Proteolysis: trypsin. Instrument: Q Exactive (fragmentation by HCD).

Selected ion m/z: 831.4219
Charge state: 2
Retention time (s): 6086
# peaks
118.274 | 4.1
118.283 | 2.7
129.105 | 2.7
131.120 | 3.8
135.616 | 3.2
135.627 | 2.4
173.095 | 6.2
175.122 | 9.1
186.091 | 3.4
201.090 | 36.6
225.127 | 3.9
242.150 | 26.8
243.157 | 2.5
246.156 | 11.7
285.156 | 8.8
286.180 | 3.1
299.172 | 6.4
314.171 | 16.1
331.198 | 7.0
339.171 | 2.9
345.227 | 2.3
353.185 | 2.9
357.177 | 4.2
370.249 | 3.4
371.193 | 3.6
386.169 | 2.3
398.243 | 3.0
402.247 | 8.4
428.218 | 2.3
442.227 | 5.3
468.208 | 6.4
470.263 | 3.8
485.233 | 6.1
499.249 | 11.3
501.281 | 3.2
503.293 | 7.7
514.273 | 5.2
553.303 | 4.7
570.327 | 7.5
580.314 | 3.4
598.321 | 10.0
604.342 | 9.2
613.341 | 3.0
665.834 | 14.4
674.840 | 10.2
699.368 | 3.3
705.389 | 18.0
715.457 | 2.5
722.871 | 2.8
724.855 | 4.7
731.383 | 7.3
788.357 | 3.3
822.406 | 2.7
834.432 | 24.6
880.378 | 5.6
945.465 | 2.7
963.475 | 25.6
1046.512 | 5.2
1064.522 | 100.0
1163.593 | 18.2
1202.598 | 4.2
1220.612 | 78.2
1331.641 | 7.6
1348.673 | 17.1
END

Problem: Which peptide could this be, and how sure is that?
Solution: AEIQGVTEETTTGVAR
ID confidence: 0.99

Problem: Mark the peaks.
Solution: 1064.522 y(10)+, 1220.612 y(12)+, 242.150 IQ internal, 963.475 y(9)+, 834.432 y(8)+, 1163.593 y(11)+, 705.389 y(7)+, 1348.673 y(13)+, 314.171 b(3)+, 665.834 y(13)-H2O++, 246.156 y(2)+, 499.249 b(5)+, 674.840 y(13)++, 598.321 b(6)+, 604.342 y(6)+, 175.122 y(1)+, 285.156 QGV internal, 402.247 y(4)+, 503.293 y(5)+, 1331.641 y(13)-NH3+, 570.327 a(6)+, 731.383 y(14)++, 299.172 IQG internal, 442.227 b(4)+, 1046.512 y(10)-H2O+, 1202.598 y(12)-H2O+, 371.193 EIQ internal, 580.314 b(6)-H2O+, 699.368 b(7)+, 286.180 a(3)+, 398.243 IQGV internal, 353.185 EIQ-H2O internal, 722.871 y(14)-NH3++, 945.465 y(9)-H2O+, 345.227 y(3)+

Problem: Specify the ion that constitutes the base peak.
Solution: The signal at m/z 1064.522 is annotated y(10)+: the last 10 residues (TEETTTGVAR), charge 1+.

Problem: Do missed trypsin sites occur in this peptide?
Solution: No site was missed.

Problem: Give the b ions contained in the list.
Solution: b3, b4, b5, b6 and b7.